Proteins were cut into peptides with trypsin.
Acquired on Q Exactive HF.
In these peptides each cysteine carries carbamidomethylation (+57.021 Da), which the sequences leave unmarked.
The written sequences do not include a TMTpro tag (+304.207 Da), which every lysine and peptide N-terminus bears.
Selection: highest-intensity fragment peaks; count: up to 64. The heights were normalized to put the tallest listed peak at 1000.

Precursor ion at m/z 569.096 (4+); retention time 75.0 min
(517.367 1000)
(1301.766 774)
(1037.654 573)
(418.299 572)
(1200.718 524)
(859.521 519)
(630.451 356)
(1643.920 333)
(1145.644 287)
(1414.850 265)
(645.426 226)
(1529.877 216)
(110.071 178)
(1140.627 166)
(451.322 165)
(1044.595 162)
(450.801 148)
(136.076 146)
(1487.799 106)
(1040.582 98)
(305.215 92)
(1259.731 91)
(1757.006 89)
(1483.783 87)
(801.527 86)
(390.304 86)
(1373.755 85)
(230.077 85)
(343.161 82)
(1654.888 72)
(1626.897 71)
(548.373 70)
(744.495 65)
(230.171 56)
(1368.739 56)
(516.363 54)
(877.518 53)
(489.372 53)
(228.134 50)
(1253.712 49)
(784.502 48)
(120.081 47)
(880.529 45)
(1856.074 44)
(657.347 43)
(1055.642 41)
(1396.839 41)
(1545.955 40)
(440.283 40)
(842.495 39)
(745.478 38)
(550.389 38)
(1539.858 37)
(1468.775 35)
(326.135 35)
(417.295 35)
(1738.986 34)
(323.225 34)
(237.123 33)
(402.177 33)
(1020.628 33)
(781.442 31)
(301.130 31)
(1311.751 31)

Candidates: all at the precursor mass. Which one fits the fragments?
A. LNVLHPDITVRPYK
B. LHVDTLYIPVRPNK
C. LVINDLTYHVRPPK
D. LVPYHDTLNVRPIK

C: LVINDLTYHVRPPK.

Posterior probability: 0.99
Fragment ions: 110.071 imm(H); 136.076 imm(Y); 228.134 internal-IN; 230.077 internal-ND; 301.130 internal-YH; 305.215 cleaved tag; 343.161 internal-IND; 390.304 a1; 402.177 internal-TYH; 418.299 b1; 450.801 y5²⁺; 451.322 y1; 489.372 a2; 517.367 b2; 548.373 y2; 630.451 b3; 645.426 y3; 744.495 b4; 784.502 y4-NH3; 801.527 y4; 842.495 b5-NH3; 859.521 b5; 1020.628 y6-NH3; 1037.654 y6; 1055.642 b7-H2O; 1200.718 y7; 1301.766 y8; 1396.839 y9-H2O; 1414.850 y9; 1529.877 y10; 1626.897 y11-NH3; 1643.920 y11; 1738.986 y12-H2O; 1757.006 y12; 1856.074 y13